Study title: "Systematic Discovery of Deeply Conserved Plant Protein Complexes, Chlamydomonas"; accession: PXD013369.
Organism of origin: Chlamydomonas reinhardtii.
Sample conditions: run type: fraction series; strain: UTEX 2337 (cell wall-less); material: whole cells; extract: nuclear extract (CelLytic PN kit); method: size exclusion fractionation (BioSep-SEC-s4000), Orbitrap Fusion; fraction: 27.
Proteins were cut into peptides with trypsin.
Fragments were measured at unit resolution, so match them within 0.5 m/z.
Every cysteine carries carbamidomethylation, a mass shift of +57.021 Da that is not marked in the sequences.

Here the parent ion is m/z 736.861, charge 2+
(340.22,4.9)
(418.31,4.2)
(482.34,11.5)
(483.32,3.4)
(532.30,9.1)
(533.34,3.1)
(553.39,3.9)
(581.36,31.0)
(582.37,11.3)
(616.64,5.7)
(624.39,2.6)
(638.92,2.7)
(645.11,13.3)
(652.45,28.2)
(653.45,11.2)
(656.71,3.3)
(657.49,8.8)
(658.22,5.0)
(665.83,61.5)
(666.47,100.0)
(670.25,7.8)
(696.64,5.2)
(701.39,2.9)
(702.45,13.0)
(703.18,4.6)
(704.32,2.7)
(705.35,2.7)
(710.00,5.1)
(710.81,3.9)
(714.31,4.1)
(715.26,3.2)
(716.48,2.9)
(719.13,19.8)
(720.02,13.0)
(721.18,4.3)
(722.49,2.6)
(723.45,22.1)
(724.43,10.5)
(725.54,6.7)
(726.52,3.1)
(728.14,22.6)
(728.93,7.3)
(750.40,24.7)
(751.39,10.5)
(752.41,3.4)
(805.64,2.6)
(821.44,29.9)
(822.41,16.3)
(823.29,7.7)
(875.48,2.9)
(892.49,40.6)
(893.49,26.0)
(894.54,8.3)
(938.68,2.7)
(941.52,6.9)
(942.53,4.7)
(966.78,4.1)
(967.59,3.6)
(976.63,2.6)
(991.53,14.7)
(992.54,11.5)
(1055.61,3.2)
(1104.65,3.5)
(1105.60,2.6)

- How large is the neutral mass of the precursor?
  That works out to 1471.707 Da: (m/z − 1.00728) × 2.

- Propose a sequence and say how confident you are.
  {"AAPELVAAW(diox)NNER": "highly likely"}

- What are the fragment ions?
  665.83,y11²⁺
892.49,y7
581.36,b6
821.44,y6
652.45,b7
893.49,y7 iso1
750.40,y5
728.14,parent-H2O²⁺
723.45,b8
822.41,y6 iso1
991.53,y8
992.54,y8 iso1
482.34,b5
582.37,b6 iso1
653.45,b7 iso1
751.39,y5 iso1
724.43,b8 iso1
532.30,y4
941.52,b9
942.53,b9 iso1
418.31,y3
1104.65,y9
483.32,b5 iso1
1055.61,b10
533.34,y4 iso1
701.39,y12²⁺
875.48,y7-NH3
1105.60,y9 iso1

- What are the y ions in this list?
  y3, y4, y5, y6, y7, y8, y9, y11 and y12.